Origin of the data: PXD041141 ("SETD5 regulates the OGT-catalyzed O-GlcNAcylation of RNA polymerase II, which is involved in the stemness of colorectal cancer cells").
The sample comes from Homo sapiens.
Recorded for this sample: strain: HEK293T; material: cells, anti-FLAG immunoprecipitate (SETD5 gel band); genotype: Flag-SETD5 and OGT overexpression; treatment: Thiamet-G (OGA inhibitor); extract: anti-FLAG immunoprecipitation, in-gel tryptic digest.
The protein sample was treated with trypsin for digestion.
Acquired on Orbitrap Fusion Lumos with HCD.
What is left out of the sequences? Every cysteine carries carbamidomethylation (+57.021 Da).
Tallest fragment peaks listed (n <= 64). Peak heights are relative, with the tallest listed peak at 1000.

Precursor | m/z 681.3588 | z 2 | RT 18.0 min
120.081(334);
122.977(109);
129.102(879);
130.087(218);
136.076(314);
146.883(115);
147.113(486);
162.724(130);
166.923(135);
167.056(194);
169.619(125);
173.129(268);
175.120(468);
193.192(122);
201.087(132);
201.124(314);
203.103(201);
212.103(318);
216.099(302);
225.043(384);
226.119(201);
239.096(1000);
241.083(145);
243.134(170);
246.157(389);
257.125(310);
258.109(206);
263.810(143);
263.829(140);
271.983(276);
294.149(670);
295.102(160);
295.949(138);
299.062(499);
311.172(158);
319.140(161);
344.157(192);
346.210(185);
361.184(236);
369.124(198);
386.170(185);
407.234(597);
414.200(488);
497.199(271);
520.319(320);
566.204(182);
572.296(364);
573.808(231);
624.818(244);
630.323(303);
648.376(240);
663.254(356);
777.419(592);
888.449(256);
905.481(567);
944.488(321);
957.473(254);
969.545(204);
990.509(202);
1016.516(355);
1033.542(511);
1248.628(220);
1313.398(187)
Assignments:
y1 +K 147.113
y2 +M[+15.9949] 294.149
y3 +L 407.234
y4 +L 520.319
y5 +Q 648.376
y6 +E 777.419
y7 +Q 905.481
y8 +Q 1033.542
y10 +SQ 1248.628
y10^2 624.818
b2 +IS 201.124
y1-18 129.102
y1-17 130.087
y7-17 888.449
y8-64 969.545
y8-17 1016.516
y9-18^2 572.296
b3-18 311.172
a2 173.129
int. SQQ 344.157
int. QQE 386.170
Interpretation: ISQQQEQLLM[+15.9949]K
Confidence: high
Modifications: oxidation on M10 | Calculated monoisotopic mass: 1360.7021 Da | Precursor mass error: +0.7 ppm | Share of listed intensity explained: 42% | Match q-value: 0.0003 | Observed mass: 1360.703 Da